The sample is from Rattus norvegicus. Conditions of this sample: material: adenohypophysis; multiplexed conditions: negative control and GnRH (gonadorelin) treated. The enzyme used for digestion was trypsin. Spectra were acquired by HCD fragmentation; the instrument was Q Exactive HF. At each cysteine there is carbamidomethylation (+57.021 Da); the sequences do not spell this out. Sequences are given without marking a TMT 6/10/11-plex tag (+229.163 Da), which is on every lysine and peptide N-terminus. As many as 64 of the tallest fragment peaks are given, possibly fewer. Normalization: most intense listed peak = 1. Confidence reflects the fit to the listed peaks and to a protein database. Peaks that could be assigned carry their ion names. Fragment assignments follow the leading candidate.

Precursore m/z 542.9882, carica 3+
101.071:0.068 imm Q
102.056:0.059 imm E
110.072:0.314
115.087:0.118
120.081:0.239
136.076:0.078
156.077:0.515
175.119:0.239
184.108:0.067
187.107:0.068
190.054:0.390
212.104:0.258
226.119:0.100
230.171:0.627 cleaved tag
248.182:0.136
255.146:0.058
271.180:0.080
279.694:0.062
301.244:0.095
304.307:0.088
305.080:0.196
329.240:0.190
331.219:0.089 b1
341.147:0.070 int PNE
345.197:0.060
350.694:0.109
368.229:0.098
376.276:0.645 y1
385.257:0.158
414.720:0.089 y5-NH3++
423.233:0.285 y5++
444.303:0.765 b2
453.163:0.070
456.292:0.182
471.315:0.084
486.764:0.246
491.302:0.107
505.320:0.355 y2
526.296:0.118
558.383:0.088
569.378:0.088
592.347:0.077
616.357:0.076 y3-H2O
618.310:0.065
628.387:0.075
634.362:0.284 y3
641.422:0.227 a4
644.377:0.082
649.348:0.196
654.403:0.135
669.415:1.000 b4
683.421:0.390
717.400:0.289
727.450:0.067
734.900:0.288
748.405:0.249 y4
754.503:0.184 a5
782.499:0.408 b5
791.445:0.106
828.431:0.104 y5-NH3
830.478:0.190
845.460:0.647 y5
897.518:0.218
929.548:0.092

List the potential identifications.
TLPQLPNEEK (confidence 0.99)

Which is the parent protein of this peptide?
Centrosomal protein 170 (Cep170, A0A0G2K315), residues 701 to 710; it is shared, with other genes numbering 1.

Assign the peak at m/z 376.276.
m/z 376.276 is y1: the last residue (K), charge 1+.

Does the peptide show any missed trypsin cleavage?
There are none.

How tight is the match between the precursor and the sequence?
The deviation from the calculated m/z of 542.9871 is +2.1 ppm.